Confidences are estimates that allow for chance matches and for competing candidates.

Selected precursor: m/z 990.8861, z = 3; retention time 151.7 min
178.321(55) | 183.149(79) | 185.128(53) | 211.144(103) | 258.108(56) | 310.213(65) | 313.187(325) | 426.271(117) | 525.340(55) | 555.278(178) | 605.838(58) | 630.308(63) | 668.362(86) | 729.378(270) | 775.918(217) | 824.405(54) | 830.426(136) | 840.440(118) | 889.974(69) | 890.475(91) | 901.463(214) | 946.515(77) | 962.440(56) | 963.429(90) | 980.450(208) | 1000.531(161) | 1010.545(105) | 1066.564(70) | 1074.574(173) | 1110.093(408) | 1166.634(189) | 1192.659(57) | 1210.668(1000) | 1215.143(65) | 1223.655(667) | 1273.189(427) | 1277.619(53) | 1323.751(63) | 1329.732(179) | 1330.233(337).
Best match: LAQLVNLAQQLVEPERGNEQLELIPR - high, 90%
Modifications: none
Formula: C130H220N38O41
Intensity explained: 57%
Precursor neutral mass: 2969.636 Da
Stretches of unproven order: L1-A2, P14-R26
Fragment ions:
178.321(55) = ? | 183.149(79) = IP-CO internal | 185.128(53) = b2 | 211.144(103) = IP internal | 258.108(56) = EQ internal | 310.213(65) = ? | 313.187(325) = b3 | 426.271(117) = b4 | 525.340(55) = b5 | 555.278(178) = ? | 605.838(58) = ? | 630.308(63) = ? | 668.362(86) = ? | 729.378(270) = ? | 775.918(217) = y13++ | 824.405(54) = ? | 830.426(136) = ? | 840.440(118) = y14++ | 889.974(69) = y15++ | 890.475(91) = y15++ M+1 | 901.463(214) = ? | 946.515(77) = y16++ | 962.440(56) = ? | 963.429(90) = ? | 980.450(208) = ? | 1000.531(161) = ? | 1010.545(105) = y17++ | 1066.564(70) = ? | 1074.574(173) = y18++ | 1110.093(408) = y19++ | 1166.634(189) = y20++ | 1192.659(57) = ? | 1210.668(1000) = ? | 1215.143(65) = y21-NH3++ | 1223.655(667) = y21++ | 1273.189(427) = y22++ | 1277.619(53) = ? | 1323.751(63) = ? | 1329.732(179) = y23++ | 1330.233(337) = y23++ M+1.
Probably co-isolated: FINTM[Oxidation]TQQPTVEQLIPLVATPDQELK (3+), giving y6 729.378, y7 830.426, y8 901.463, b8 980.450, y9 1000.531, y11 1210.668, b11 1277.619, y12 1323.751

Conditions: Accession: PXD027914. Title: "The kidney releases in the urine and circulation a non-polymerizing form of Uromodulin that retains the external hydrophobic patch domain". Experimental condition: organism: Homo sapiens; method: Orbitrap Fusion Lumos, trypsin digest, EThcD. Digestion was done with trypsin. How were the ions fragmented? By HCD.